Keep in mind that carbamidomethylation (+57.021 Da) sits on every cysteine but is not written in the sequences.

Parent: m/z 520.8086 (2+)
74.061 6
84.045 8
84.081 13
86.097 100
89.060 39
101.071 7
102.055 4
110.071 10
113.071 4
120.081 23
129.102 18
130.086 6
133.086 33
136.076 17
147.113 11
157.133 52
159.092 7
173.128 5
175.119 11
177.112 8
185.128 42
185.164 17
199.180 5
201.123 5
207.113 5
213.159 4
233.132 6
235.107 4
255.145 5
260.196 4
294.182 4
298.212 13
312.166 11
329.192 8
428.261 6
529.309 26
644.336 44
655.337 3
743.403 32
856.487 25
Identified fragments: 175.12 = y1, 329.19 = y3, 428.26 = y4, 529.31 = y5, 644.34 = y6, 743.40 = y7, 856.49 = y8, 185.13 = b2, 298.21 = b3, 255.15 = y2-17, 312.17 = y3-17, 157.13 = a2, 173.13 = internal-TV-28, 185.16 = internal-LV-28, 201.12 = internal-TV, 213.16 = internal-LV, 74.06 = immonium T, 86.10 = immonium L/I
Proposed peptide: ALLVDTVGPR
Est. probability: 99%
Modified residues: none
Chemical formula: C46H81N13O14
Calculated mass: 1039.6026 Da
Explained intensity: 63%
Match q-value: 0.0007
Termini: one end was not made by the enzyme
Order taken from the database: A1-L2, G8-P9

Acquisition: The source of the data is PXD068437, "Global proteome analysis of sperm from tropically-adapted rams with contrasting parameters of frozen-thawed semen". organism=Ovis aries. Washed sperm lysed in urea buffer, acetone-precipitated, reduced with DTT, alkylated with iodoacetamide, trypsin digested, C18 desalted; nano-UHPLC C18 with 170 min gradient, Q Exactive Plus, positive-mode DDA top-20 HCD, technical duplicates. Experimental condition: strain: hair sheep. Protease for the digest: trypsin. Spectra from Q Exactive Plus.